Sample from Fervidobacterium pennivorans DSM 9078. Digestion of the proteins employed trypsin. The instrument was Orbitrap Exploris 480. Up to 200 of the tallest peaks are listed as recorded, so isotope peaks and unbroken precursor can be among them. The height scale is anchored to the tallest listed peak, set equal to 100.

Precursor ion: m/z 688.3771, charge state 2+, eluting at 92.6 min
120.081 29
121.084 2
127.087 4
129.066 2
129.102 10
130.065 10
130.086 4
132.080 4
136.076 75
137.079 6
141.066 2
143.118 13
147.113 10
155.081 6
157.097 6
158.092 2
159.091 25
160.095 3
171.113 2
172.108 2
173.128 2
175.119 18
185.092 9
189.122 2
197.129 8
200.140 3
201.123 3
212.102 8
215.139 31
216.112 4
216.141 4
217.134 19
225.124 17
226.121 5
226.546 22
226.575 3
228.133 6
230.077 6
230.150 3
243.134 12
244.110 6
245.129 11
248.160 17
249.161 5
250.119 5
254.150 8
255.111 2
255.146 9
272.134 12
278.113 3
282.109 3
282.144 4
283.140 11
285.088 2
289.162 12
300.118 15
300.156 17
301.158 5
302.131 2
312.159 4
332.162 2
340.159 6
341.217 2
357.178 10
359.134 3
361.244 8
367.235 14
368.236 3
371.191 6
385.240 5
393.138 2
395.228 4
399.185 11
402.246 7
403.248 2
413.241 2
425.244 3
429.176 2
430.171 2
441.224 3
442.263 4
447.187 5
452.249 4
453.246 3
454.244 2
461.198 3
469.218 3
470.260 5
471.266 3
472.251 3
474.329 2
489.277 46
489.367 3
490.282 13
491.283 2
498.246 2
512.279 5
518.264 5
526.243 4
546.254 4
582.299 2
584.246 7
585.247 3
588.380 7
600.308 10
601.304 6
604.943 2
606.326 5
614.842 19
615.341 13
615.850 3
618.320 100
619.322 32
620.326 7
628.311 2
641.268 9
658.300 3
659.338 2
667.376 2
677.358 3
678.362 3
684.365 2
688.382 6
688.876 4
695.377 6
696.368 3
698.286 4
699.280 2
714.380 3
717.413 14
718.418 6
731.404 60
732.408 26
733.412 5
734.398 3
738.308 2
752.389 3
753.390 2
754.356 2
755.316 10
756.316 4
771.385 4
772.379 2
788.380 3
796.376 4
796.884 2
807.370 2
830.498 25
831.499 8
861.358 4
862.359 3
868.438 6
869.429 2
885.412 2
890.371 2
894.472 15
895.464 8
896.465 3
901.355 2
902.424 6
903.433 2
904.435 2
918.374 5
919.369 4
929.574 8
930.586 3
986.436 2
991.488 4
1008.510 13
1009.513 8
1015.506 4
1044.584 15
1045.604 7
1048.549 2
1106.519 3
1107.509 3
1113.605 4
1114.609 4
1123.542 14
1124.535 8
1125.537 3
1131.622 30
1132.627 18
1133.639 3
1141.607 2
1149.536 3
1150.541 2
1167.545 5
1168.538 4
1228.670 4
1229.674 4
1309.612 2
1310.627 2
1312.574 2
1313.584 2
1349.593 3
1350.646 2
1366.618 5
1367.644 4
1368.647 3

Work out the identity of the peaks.
120.081 -> F immonium | 121.084 -> F immonium 13C | 129.102 -> y1-18 | 130.086 -> y1-17 | 147.113 -> y1 | 217.134 -> a2 | 230.150 -> y2-18 | 245.129 -> b2 | 248.160 -> y2 | 249.161 -> y2 13C | 282.109 -> int. PSD-18 | 300.118 -> int. PSD | 332.162 -> b3 | 341.217 -> int. NIL | 357.178 -> int. IEN | 361.244 -> y3 | 399.185 -> int. PSDV | 429.176 -> b4-18 | 442.263 -> int. NILT | 447.187 -> b4 | 470.260 -> int. IENI | 471.266 -> int. IENI 13C | 474.329 -> y4 | 518.264 -> a5 | 546.254 -> b5 | 606.326 -> y11-17^2 | 614.842 -> y11^2 | 615.341 -> y11^2 13C | 659.338 -> b6 | 717.413 -> y6 | 718.418 -> y6 13C | 788.380 -> b7 | 830.498 -> y7 | 831.499 -> y7 13C | 902.424 -> b8 | 903.433 -> b8 13C | 904.435 -> b8 13C2 | 929.574 -> y8 | 1015.506 -> b9 | 1044.584 -> y9 | 1113.605 -> y10-18 | 1114.609 -> y10-18 13C | 1131.622 -> y10 | 1132.627 -> y10 13C | 1133.639 -> y10 13C2 | 1228.670 -> y11 | 1229.674 -> y11 13C

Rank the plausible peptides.
1. FPSDVIENILTK (0.99)

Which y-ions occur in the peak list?
y1, y2, y3, y4, y6, y7, y8, y9, y10 and y11.

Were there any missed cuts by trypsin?
It has none.

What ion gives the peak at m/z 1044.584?
What appears at m/z 1044.584 is y9, namely the last 9 residues (DVIENILTK), charge 1+.